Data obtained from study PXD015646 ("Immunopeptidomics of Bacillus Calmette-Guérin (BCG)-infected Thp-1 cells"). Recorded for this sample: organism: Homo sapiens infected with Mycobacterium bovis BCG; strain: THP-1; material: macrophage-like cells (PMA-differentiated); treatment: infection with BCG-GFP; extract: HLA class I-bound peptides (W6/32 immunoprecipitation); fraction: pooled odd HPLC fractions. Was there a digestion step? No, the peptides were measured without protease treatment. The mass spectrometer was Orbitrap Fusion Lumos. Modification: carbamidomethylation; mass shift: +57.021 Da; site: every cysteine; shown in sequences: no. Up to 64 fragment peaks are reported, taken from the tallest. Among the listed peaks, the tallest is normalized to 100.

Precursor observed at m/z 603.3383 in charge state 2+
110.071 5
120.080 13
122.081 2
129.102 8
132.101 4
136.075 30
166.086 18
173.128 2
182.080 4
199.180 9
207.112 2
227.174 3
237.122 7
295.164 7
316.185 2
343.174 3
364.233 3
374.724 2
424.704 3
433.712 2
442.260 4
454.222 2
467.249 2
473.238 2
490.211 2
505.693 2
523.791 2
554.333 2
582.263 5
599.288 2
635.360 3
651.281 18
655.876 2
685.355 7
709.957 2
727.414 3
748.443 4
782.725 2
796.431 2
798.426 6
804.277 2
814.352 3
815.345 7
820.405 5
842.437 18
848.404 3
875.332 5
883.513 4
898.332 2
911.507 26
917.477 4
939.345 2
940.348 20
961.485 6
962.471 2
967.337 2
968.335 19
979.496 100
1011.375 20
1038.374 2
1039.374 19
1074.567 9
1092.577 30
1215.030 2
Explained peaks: 110.071 [imm. H], 132.101 [y1], 136.075 [imm. Y], 199.180 [a2], 227.174 [b2], 295.164 [y2], 364.233 [b3], 374.724 [b6(2+)], 635.360 [b5], 727.414 [y5], 748.443 [b6], 842.437 [y6], 883.513 [a7], 911.507 [b7], 961.485 [y7-H2O], 962.471 [y7-NH3], 979.496 [y7], 1074.567 [b8], 1092.577 [y8]
Putative IDs: {"ILHDRLYYL": 0.99}
PTMs: none | Elemental formula: C58H88N14O14 | Theoretical neutral mass: 1204.6604 Da | Explained intensity: 53% | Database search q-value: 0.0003 | From protein: Prenylcysteine oxidase 1 (PCYOX1, Q9UHG3) | Precursor neutral mass: 1204.662 Da | Stretches of unproven order: none